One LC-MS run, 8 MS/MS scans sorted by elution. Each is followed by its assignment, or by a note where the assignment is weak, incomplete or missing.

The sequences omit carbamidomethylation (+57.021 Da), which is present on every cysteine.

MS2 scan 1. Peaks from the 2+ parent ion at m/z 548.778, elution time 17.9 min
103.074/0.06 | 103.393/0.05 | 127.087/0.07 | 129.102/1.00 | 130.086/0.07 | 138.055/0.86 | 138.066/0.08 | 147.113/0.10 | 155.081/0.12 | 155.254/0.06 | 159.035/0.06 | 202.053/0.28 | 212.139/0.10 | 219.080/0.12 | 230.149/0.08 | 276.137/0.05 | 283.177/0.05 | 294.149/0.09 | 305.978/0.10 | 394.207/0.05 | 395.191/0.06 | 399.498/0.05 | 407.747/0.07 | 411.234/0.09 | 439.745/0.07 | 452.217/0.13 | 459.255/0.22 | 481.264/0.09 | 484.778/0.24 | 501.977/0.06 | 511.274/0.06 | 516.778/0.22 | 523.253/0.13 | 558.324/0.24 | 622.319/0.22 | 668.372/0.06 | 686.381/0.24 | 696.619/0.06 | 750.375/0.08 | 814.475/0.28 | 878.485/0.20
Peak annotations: y1 at 147.113; y2 at 294.149; y3 at 395.191; y4 at 452.217; y5 at 523.253; y6 at 622.319; y7 at 750.375; y8 at 878.485; y8(2+) at 439.745; b2 at 219.080; y1-H2O at 129.102; y1-NH3 at 130.086; y2-CH4SO at 230.149; y2-H2O at 276.137; y5-CH4SO at 459.255; y6-CH4SO at 558.324; y7-CH4SO at 686.381; y8-CH4SO at 814.475; b2-CH4SO at 155.081; b3-CH4SO at 283.177; b4-CH4SO at 411.234; precursor-CH4SO(2+) at 516.778
Proposed sequence: AM[Oxidation]KQVAGTM[Oxidation]K (prob. 99%)
Organism: Homo sapiens | Order taken from the database: A1-M2

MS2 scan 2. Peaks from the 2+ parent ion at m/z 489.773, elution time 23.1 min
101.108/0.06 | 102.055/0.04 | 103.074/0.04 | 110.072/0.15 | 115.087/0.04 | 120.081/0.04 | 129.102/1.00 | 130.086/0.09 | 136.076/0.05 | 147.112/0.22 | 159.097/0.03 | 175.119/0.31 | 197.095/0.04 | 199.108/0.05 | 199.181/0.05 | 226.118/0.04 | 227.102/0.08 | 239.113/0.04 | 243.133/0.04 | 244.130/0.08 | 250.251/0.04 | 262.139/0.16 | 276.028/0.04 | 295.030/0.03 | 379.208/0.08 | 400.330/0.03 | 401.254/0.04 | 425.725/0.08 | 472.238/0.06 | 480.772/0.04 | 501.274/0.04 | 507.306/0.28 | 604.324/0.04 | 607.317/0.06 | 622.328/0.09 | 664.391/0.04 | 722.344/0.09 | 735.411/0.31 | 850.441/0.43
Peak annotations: y1 at 147.112; y4 at 507.306; y5 at 622.328; y6 at 735.411; y7 at 850.441; y7(2+) at 425.725; b2 at 244.130; b4 at 472.238; y1-H2O at 129.102; y1-NH3 at 130.086; y5-H2O at 604.324; b2-H2O at 226.118; b2-NH3 at 227.102; a1 at 101.108; precursor-H2O(2+) at 480.772; F immonium at 120.081
Proposed sequence: KDLDGFRK (prob. 99%)
Organism: Homo sapiens | Order taken from the database: G5-R7

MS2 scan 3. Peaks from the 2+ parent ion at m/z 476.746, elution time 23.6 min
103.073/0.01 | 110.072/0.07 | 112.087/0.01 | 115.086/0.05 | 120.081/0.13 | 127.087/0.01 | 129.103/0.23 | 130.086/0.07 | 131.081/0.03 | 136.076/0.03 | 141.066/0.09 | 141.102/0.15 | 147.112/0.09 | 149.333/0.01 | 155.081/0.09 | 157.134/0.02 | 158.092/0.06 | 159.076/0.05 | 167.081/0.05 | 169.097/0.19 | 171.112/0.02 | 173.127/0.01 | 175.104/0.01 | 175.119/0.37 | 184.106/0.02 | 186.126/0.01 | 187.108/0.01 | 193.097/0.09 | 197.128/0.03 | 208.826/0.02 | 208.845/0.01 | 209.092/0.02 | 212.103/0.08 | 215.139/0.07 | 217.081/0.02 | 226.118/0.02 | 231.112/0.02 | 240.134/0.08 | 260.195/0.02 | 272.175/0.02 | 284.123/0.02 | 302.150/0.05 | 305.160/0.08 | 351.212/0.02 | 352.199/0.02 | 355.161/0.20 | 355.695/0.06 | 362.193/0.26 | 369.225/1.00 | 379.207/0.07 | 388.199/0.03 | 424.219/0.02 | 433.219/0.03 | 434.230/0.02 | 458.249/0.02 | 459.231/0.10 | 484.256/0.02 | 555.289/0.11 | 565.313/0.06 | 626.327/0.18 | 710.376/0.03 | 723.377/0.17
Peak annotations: y1 at 175.119; y2 at 272.175; y3 at 369.225; y4 at 484.256; y5 at 555.289; y6 at 626.327; y7 at 723.377; y7(2+) at 362.193; b2 at 159.076; y1-NH3 at 158.092; y3-H2O at 351.212; y3-NH3 at 352.199; b2-H2O at 141.066; b3-H2O at 212.103; a2 at 131.081; int AP-CO at 141.102; int AP at 169.097; int APA at 240.134; int ADP at 284.123; int PAAD at 355.161; R-NH3 immonium at 112.087
Proposed sequence: ASAPAADPPR (prob. 99%)
Organism: Homo sapiens | Order taken from the database: A1-S2

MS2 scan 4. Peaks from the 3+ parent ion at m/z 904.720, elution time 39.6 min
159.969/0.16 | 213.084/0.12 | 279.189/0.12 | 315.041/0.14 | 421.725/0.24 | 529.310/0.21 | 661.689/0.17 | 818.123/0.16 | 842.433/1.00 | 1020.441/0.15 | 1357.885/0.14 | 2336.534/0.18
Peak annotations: y4 at 529.310; y7 at 842.433; y7(2+) at 421.725; y17(2+) at 1020.441
Proposed sequence: DSAQRDDM[Oxidation]IFEDCGDVPSEPKER (prob. 60%)

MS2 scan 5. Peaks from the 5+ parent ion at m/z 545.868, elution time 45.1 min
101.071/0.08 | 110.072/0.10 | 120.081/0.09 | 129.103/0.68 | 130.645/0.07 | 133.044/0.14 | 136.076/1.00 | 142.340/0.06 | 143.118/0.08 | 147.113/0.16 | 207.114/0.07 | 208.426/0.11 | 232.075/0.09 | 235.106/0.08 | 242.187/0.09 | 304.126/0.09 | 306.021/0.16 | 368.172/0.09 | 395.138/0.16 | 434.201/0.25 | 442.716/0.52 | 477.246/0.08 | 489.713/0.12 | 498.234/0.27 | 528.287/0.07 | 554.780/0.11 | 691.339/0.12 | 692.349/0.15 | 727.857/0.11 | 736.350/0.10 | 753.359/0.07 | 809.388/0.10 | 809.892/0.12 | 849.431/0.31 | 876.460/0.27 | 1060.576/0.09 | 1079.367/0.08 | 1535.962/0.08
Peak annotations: y1 at 147.113; y4 at 477.246; y6 at 691.339; y8 at 876.460; y10 at 1060.576; y12(2+) at 692.349; y13(2+) at 727.857; y14(2+) at 809.388; b7 at 753.359; b8(2+) at 434.201; b9(2+) at 498.234; b10(2+) at 554.780; y1-H2O at 129.103; b7-H2O(2+) at 368.172; b9-NH3(2+) at 489.713; int YA-CO at 207.114; int AC at 232.075; int YA at 235.106; int YAC at 395.138; Q immonium at 101.071; H immonium at 110.072; C(cam) immonium at 133.044; Y immonium at 136.076; y14(2+) M+1 at 809.892
Proposed sequence: KDHADVSNQLYACYAIGKDVQAMK (prob. 90%)
Organism: Homo sapiens | Order taken from the database: K1-S7, C13-Y14, A15-I16, G17-K18, D19-V20, Q21-M23

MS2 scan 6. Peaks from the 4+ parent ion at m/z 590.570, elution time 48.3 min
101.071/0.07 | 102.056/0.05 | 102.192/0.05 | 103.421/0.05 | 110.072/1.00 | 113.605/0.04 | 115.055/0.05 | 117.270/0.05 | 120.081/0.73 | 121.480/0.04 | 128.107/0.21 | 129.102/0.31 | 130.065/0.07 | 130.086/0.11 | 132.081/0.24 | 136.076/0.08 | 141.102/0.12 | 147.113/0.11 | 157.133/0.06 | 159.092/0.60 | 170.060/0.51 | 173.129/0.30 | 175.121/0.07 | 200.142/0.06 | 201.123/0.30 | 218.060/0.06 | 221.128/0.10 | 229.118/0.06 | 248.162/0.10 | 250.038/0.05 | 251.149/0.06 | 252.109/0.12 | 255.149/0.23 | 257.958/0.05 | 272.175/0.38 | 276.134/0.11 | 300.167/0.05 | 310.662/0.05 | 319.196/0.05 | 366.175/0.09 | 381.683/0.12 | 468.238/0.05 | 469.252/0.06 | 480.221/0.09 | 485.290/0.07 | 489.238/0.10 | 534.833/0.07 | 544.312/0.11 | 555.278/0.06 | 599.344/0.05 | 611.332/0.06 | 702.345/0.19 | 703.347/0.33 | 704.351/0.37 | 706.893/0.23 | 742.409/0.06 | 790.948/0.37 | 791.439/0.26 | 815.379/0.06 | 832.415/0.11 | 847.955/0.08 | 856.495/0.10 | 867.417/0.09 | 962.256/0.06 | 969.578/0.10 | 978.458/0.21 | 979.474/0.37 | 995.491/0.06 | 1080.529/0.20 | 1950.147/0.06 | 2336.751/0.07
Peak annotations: y1 at 147.113; y2 at 248.162; y3 at 319.196; y5 at 544.312; y8 at 856.495; y9 at 969.578; y9(2+) at 485.290; y10(2+) at 534.833; y11(2+) at 599.344; y13(2+) at 706.893; y14(2+) at 742.409; y15(2+) at 790.948; y16(2+) at 847.955; y17(3+) at 611.332; b2 at 300.167; y1-H2O at 129.102; y1-NH3 at 130.086; b6-NH3(2+) at 381.683; a2 at 272.175; int DIH at 366.175; int DIHN at 480.221; Q immonium at 101.071; E immonium at 102.056; H immonium at 110.072; W immonium at 159.092
Proposed sequence: WIDIHNPATNEVIGRVPQATK (prob. 99%)
Organism: Homo sapiens | Order taken from the database: W1-I2, D3-I4, T9-N10, G14-V16, P17-Q18

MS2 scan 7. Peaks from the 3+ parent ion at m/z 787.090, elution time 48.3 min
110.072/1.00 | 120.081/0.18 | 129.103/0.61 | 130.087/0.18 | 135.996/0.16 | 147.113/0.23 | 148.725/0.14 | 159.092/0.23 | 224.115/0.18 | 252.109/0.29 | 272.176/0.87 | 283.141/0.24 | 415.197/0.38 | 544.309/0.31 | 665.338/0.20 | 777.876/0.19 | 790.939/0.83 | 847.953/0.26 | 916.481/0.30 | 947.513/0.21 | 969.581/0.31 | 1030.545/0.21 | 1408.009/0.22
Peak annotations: y1 at 147.113; y5 at 544.309; y9 at 969.581; y15(2+) at 790.939; y16(2+) at 847.953; y17(2+) at 916.481; y19(2+) at 1030.545; b3 at 415.197; b5 at 665.338; y1-H2O at 129.103; y1-NH3 at 130.087; a2 at 272.176; int HN-CO at 224.115; int HN at 252.109; int NPA at 283.141; H immonium at 110.072; W immonium at 159.092
Proposed sequence: WIDIHNPATNEVIGRVPQATK (prob. 90%)
Organism: Homo sapiens | Order taken from the database: W1-I2, P7-V12, I13-V16, P17-T20

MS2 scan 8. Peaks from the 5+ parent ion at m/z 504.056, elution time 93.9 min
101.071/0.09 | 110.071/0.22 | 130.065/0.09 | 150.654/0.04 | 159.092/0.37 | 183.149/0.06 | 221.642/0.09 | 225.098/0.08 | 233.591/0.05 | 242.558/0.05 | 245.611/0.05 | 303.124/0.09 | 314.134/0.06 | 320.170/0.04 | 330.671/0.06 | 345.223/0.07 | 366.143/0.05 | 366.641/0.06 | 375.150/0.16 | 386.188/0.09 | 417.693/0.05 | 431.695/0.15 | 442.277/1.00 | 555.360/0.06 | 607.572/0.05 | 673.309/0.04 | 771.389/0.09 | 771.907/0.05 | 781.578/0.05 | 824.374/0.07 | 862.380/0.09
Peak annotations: y3 at 345.223; y4 at 442.277; y4(2+) at 221.642; y5 at 555.360; b2 at 225.098; b4(2+) at 245.611; b5(2+) at 303.124; b7(2+) at 375.150; b8 at 862.380; b8(2+) at 431.695; b7-H2O(2+) at 366.143; b7-NH3(2+) at 366.641; int YR at 320.170; Q immonium at 101.071; H immonium at 110.071; W immonium at 159.092
Proposed sequence: HSHQDSGLITDYRHWQIPLGR (prob. 99%)
Organism: Homo sapiens | Order taken from the database: H1-S2, H3-Q4, S6-G7, I9-Q16, L19-R21

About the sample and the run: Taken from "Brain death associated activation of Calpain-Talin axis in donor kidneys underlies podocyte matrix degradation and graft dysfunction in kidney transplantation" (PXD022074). The sample derives from Homo sapiens. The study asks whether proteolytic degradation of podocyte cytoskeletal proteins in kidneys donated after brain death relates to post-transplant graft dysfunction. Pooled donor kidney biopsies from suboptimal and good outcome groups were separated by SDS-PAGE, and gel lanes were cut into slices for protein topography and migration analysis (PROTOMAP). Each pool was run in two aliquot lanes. Conditions of this sample: run type: fraction series; material: kidney cortex biopsy, pooled; fraction: gel slice 13. Proteins were proteolysed with trypsin. Note that the instrument was Q Exactive HF.